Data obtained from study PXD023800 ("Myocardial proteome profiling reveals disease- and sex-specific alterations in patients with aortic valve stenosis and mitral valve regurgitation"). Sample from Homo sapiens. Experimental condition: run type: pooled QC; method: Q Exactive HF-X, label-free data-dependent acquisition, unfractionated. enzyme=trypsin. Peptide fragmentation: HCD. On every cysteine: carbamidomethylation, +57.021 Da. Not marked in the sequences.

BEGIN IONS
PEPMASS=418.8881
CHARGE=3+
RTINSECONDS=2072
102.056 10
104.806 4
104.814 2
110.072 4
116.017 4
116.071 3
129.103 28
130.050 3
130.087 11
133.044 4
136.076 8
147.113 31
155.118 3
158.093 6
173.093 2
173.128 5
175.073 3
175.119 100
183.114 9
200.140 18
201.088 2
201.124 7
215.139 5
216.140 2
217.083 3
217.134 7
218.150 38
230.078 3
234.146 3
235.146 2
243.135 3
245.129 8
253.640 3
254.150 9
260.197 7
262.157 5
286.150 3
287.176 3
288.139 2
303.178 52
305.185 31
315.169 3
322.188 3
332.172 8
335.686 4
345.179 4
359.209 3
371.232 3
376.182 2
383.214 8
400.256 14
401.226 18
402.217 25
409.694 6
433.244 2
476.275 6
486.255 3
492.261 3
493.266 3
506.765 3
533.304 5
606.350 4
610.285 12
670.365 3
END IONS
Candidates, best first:
1. IEAEAAHGTVTR, 45%
Measured neutral mass: 1253.642 Da
What each peak is: immonium E at 102.056 | immonium H at 110.072 | y1-NH3 at 158.093 | y1 at 175.119 | a2 at 215.139 | b2 at 243.135 | y6++ at 335.686 | y10++ at 506.765 | y5 at 533.304 | y6 at 670.365